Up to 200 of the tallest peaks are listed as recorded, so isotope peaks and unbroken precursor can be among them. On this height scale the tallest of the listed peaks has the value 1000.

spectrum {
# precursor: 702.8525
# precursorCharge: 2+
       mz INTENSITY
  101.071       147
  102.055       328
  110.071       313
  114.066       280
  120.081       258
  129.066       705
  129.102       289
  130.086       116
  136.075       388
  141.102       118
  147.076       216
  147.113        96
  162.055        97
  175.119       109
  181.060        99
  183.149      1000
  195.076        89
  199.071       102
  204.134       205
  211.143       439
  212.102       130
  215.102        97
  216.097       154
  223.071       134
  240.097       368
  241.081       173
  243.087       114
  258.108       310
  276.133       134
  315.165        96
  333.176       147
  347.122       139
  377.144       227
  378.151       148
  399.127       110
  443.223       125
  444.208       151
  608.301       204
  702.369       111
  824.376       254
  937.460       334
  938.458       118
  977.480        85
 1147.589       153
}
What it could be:
- EQPILSEFQE[+57.0215]K - 75%
Annotated peaks: 101.071: immonium Q; 102.055: a1; 120.081: immonium F; 129.102: y1-H2O; 130.086: y1-NH3; 147.113: y1; 240.097: b2-H2O; 241.081: b2-NH3; 258.108: b2; 315.165: y2-H2O; 333.176: y2; 443.223: y3-H2O; 444.208: y3-NH3; 608.301: y4; 824.376: y6; 937.460: y7; 938.458: y7 iso1; 1147.589: y9

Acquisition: The sample analysed here came from Rattus norvegicus. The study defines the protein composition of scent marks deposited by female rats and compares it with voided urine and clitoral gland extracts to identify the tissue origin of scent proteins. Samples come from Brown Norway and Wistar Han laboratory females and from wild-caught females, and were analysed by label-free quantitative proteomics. Sample details: method: nanoLC-MS/MS, data-dependent acquisition, label-free. Digest: trypsin.